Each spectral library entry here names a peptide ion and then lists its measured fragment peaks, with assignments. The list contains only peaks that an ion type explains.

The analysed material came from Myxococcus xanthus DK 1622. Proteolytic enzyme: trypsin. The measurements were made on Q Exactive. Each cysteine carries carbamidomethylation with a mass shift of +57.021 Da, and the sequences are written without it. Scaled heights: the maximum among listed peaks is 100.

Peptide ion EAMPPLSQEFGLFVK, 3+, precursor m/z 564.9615
120.0812|100 (immonium F)
129.1030|28 (y1-H2O)
130.0867|13 (y1-NH3)
147.1128|20 (y1)
173.0923|12 (a2)
183.0769|7 (b2-H2O)
201.0869|6 (b2)
201.1236|6 (int LS)
216.0981|5 (int SQ)
246.1812|7 (y2)
282.1825|4 (y5 2+)
298.1767|4 (int PLS)
308.1972|17 (int PPL)
314.1165|6 (b3-H2O)
318.1805|12 (int FGL)
393.2514|15 (y3)
411.1675|4 (b4-H2O)
526.2326|7 (b5)
563.3554|16 (y5)
652.3294|12 (int PPLSQE)
681.3747|4 (y12 2+)
710.4200|25 (y6)
839.4655|6 (y7)
1054.5563|4 (y9)
Chance of being right: 99%

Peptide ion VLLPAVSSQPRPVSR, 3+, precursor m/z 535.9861
112.0873|1 (immonium R-NH3)
141.1024|10 (int PA-CO)
169.0973|16 (int PA)
175.1192|9 (y1)
183.1493|2 (int LP-CO)
185.1650|37 (a2)
199.1807|3 (int LL-CO)
211.1442|1 (int LP)
213.1599|48 (b2)
226.1183|1 (int QP)
227.1754|4 (int LL)
268.1664|4 (int PAV)
326.2443|2 (b3)
427.5742|19 (y12 3+)
458.2711|4 (y4)
463.7622|2 (y8 2+)
507.2784|13 (y9 2+)
556.8126|24 (y10 2+)
592.3313|27 (y11 2+)
631.8526|3 (y12-H2O 2+)
632.3468|5 (y12-NH3 2+)
640.8574|100 (y12 2+)
688.3981|1 (y13-H2O 2+)
688.8869|2 (y13-NH3 2+)
694.3997|5 (y6-NH3)
697.3994|18 (y13 2+)
711.4226|1 (y6)
753.9466|2 (y14 2+)
909.4875|1 (y8-NH3)
996.5214|3 (y9-NH3)
1095.5922|1 (y10-NH3)
Chance of being right: 99%

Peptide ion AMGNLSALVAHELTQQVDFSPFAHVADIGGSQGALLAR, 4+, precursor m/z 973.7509
272.1617|10 (int LSA)
303.1122|13 (int MGN)
356.1938|11 (int QQV)
359.2407|10 (y3)
374.1498|28 (b4)
459.2400|17 (a5)
470.2070|21 (b5-NH3)
487.2342|32 (b5)
600.3820|26 (y6)
628.2790|10 (b7-NH3)
728.4412|11 (y7)
732.9009|20 (y15 2+)
768.9066|12 (b15 2+)
832.9232|11 (b16 2+)
872.5009|19 (y9)
882.4557|10 (b17 2+)
890.4788|56 (y18 2+)
929.5175|80 (y10)
933.9921|29 (y19 2+)
1007.5311|32 (y20 2+)
1042.5999|51 (y11)
1045.5548|10 (y30 3+)
1065.0452|69 (y21 2+)
1065.5454|100 (b11)
1106.9147|13 (y32 3+)
1114.5756|44 (y22 2+)
1135.9272|32 (y33 3+)
1157.6241|30 (y12)
1173.6149|12 (y34 3+)
1178.6051|25 (y23 2+)
1194.6013|10 (b12)
1228.6649|83 (y13)
1230.6512|36 (y36 3+)
1293.1670|10 (y25 2+)
1293.6647|22 (y25 2+ isotope)
1307.6760|15 (b13)
1327.7324|39 (y14)
1408.7269|15 (b14)
1464.7950|21 (y15)
1536.7976|14 (b15)
1779.9344|10 (y18)
Chance of being right: 99%